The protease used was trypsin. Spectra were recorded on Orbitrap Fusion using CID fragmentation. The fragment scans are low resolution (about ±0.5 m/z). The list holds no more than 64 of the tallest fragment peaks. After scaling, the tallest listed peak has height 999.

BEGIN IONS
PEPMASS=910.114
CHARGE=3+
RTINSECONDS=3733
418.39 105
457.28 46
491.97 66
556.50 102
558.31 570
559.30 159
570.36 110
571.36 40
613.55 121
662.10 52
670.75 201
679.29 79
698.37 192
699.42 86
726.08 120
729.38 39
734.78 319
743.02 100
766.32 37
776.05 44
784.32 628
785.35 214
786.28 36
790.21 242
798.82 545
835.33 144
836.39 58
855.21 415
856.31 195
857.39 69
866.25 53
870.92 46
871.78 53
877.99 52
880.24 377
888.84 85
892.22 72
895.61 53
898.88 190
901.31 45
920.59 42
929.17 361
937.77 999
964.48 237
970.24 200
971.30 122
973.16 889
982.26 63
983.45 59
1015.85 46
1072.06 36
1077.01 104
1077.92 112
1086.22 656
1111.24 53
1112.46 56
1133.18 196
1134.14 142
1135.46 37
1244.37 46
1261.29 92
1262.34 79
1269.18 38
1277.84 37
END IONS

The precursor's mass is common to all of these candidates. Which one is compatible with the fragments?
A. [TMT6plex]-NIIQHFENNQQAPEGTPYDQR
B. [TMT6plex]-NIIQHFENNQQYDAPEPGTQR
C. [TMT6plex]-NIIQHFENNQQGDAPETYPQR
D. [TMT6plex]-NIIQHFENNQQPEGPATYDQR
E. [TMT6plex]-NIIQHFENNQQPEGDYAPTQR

B - [TMT6plex]-NIIQHFENNQQYDAPEPGTQR. b and y ion matches: 18 for A, 25 for B, 17 for C, 17 for D and 17 for E.

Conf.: 99%
Marked peaks: y5 at 558.31, y7 at 784.32, y8 at 855.21, y9 at 970.24, y10 at 1133.18, y11 at 1261.29, y17²⁺ at 1015.85, b2 at 457.28, b3 at 570.36, b4 at 698.37, b5 at 835.33, b5²⁺ at 418.39, b6 at 982.26, b7²⁺ at 556.50, b8²⁺ at 613.55, b9²⁺ at 670.75, b10²⁺ at 734.78, b11²⁺ at 798.82, b12²⁺ at 880.24, b13²⁺ at 937.77, b14²⁺ at 973.16, b16²⁺ at 1086.22, y7-H2O at 766.32, y11-NH3 at 1244.37, b16-H2O²⁺ at 1077.01, b6-H2O or b14-NH3²⁺ at 964.48, y5 isotope at 559.30, b3 isotope at 571.36, b4 isotope at 699.42, y7 isotope at 785.35, b5 isotope at 836.39, y8 isotope at 856.31, y9 isotope at 971.30, y10 isotope at 1134.14, y11 isotope at 1262.34